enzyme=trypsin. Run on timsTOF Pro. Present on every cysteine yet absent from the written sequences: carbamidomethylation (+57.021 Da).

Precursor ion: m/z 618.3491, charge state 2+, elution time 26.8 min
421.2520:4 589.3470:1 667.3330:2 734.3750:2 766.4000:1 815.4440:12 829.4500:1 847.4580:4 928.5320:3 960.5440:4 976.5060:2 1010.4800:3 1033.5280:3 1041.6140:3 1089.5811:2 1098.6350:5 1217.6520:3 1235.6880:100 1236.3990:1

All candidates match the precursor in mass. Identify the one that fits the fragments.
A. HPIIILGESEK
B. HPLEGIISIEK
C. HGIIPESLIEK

Choice C (HGIIPESLIEK).

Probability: 0.99
Peaks accounted for: 421.2520: b4, 589.3470: y5, 734.3750: b7, 815.4440: y7, 829.4500: b8-H2O, 847.4580: b8, 928.5320: y8, 960.5440: b9, 1041.6140: y9, 1089.5811: b10, 1098.6350: y10, 1235.6880: precursor